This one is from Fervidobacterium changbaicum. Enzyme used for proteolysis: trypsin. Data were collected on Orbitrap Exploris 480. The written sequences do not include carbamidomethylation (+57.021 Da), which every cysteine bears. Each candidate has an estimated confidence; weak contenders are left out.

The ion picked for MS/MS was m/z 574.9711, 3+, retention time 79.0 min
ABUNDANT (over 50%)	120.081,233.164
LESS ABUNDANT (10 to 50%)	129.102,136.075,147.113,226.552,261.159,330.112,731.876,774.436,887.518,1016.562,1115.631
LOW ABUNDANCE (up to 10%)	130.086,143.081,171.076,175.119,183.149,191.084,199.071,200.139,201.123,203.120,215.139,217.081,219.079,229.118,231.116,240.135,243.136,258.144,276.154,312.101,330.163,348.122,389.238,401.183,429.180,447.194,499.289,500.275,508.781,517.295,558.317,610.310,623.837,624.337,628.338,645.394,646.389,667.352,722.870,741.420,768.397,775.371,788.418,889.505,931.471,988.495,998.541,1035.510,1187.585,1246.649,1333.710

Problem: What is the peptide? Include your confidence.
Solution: FIESMVEIEKQLEK
Conf.: high
Not ruled out: none close

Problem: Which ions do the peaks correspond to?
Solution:
immonium F: 120.081
y1-H2O: 129.102
y1-NH3: 130.086
y1: 147.113
int. SM-CO: 191.084
int. ES-H2O: 199.071
int. VE-CO: 201.123
int. MV-CO: 203.120
int. ES: 217.081
int. SM: 219.079
int. VE: 229.118
int. MV: 231.116
a2: 233.164
y2-H2O: 258.144
b2: 261.159
y2: 276.154
int. ESM-H2O: 330.112
int. IES: 330.163
int. ESM: 348.122
y3: 389.238
y4-H2O: 499.289
y4-NH3: 500.275
y8++: 508.781
y4: 517.295
y9++: 558.317
y10++: 623.837
y10++ isotope: 624.337
y5: 645.394
y11++: 667.352
y12-H2O++: 722.870
y12++: 731.876
y6: 774.436
y13++: 788.418
y7: 887.518
y8-H2O: 998.541
y8: 1016.562
y9: 1115.631
y11: 1333.710

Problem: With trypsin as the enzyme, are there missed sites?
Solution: The chain stayed uncut after K10, which makes 1.

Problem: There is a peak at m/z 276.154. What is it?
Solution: The ion observed at m/z 276.154 is y2. It represents the last 2 residues (EK), charge 1+.